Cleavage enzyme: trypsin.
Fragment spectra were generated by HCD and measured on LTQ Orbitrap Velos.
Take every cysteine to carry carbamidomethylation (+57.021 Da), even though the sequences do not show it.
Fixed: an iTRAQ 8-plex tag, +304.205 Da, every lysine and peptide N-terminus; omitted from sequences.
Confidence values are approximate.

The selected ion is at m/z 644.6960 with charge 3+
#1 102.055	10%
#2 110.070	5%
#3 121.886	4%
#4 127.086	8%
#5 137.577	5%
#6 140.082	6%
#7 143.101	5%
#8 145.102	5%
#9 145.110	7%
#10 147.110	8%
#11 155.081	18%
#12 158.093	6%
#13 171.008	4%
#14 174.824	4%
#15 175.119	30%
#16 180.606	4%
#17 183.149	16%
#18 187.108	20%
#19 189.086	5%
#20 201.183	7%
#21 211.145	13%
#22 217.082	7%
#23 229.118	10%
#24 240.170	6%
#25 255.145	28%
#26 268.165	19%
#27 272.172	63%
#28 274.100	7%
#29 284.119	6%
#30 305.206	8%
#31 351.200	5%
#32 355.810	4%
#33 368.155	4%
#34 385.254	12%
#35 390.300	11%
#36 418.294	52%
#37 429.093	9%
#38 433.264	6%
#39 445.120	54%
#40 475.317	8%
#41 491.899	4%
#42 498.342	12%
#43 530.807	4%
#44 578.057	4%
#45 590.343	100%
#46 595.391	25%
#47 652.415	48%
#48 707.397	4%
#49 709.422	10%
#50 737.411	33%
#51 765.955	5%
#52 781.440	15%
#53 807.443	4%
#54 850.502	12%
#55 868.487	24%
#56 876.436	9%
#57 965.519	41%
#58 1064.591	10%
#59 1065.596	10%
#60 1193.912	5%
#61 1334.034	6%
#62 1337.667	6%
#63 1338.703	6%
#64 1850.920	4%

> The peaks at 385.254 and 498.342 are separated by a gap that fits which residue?
Gap: 113.088 | Match: leucine or isoleucine (L/I) | Residue mass: 113.084

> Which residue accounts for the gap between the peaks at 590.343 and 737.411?
The difference is 147.068, which corresponds to phenylalanine (F), residue mass 147.068.

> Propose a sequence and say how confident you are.
IGDFIDVSEGPLIPR (99%)

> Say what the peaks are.
ion	m/z
E immonium	102.055
GP-CO internal	127.086
GP internal	155.081
y1-NH3	158.093
y1	175.119
PL-CO internal	183.149
VS internal	187.108
SE-CO internal	189.086
PL internal	211.145
SE internal	217.082
ID internal	229.118
y2-NH3	255.145
GPL internal	268.165
y2	272.172
SEG internal	274.100
EGP internal	284.119
intact tag	305.206
y3	385.254
a1	390.300
b1	418.294
b2	475.317
y4	498.342
b3	590.343
y5	595.391
y6	652.415
a4	709.422
b4	737.411
b5	850.502
y8	868.487
b6	965.519
b7	1064.591
b7 13C	1065.596
b10	1337.667